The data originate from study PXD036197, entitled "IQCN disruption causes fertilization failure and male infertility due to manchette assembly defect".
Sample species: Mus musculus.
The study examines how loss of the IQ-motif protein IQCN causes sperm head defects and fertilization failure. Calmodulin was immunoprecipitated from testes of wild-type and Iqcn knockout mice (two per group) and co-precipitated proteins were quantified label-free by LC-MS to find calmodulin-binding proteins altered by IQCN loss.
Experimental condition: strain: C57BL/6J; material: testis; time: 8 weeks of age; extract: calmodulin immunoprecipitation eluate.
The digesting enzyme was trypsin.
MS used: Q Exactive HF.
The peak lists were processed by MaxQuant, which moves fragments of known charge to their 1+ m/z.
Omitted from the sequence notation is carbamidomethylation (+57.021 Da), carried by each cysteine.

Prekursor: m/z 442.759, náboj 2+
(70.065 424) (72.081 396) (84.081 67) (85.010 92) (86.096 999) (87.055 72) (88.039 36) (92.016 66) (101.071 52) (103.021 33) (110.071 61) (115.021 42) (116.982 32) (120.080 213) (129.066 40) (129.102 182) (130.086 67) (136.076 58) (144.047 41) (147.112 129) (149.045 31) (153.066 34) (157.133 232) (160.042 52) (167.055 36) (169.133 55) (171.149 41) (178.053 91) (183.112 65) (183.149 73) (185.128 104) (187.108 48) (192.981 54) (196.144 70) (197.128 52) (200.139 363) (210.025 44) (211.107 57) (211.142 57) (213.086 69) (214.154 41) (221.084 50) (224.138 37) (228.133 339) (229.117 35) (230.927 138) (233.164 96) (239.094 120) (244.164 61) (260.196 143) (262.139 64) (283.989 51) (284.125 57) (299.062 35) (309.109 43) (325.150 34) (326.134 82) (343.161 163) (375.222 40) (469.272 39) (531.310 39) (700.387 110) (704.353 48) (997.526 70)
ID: IAPDLDLK
Conf.: 0.45
Not ruled out: other [0.55]
Measured neutral mass: 883.503 Da
Fragment matches:
(70.065 424)[imm(P)] (72.081 396)[unknown] (84.081 67)[imm(K-NH3)] (85.010 92)[unknown] (86.096 999)[imm(L/I)] (87.055 72)[unknown] (88.039 36)[imm(D)] (92.016 66)[unknown] (101.071 52)[unknown] (103.021 33)[unknown] (110.071 61)[unknown] (115.021 42)[unknown] (116.982 32)[unknown] (120.080 213)[unknown] (129.066 40)[unknown] (129.102 182)[y1-H2O] (130.086 67)[y1-NH3] (136.076 58)[unknown] (144.047 41)[unknown] (147.112 129)[y1] (149.045 31)[unknown] (153.066 34)[unknown] (157.133 232)[a2] (160.042 52)[unknown] (167.055 36)[unknown] (169.133 55)[unknown] (171.149 41)[unknown] (178.053 91)[unknown] (183.112 65)[unknown] (183.149 73)[unknown] (185.128 104)[b2] (187.108 48)[unknown] (192.981 54)[unknown] (196.144 70)[unknown] (197.128 52)[unknown] (200.139 363)[unknown] (210.025 44)[unknown] (211.107 57)[unknown] (211.142 57)[unknown] (213.086 69)[unknown] (214.154 41)[unknown] (221.084 50)[unknown] (224.138 37)[unknown] (228.133 339)[unknown] (229.117 35)[unknown] (230.927 138)[unknown] (233.164 96)[unknown] (239.094 120)[unknown] (244.164 61)[unknown] (260.196 143)[y2] (262.139 64)[unknown] (283.989 51)[unknown] (284.125 57)[internal APD] (299.062 35)[unknown] (309.109 43)[unknown] (325.150 34)[unknown] (326.134 82)[unknown] (343.161 163)[unknown] (375.222 40)[y3] (469.272 39)[unknown] (531.310 39)[unknown] (700.387 110)[y6] (704.353 48)[unknown] (997.526 70)[unknown]